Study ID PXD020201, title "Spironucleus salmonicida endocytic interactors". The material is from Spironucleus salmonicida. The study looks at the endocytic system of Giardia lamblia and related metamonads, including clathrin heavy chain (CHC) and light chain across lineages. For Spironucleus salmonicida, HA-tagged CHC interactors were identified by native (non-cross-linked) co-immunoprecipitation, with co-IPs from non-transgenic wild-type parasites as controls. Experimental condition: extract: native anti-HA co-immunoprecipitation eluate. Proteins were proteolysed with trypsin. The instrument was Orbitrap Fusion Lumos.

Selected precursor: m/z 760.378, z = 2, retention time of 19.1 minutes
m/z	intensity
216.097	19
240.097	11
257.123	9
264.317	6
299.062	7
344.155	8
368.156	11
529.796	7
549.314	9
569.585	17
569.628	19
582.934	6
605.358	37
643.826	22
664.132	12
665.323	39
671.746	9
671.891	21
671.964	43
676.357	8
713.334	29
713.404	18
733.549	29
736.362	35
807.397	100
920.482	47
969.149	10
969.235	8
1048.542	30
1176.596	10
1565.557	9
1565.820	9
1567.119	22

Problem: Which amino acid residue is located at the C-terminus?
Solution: Lysine, written K.

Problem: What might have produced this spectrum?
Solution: SQQQQIAAGENFAK (0.99)

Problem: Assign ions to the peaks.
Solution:
m/z 665.323: y6
m/z 736.362: y7
m/z 807.397: y8
m/z 920.482: y9
m/z 1048.542: y10
m/z 1176.596: y11
m/z 216.097: b2
m/z 344.155: b3
m/z 643.826: y12-H2O^2
m/z 257.123: internal QQ

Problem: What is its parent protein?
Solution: Uncharacterized protein (SS50377_16285, V6LHF3), residues 247 to 260.

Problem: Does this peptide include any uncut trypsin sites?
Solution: None.

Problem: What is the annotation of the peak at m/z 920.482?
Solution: At m/z 920.482: y9, corresponding to the last 9 residues (IAAGENFAK), charge 1+.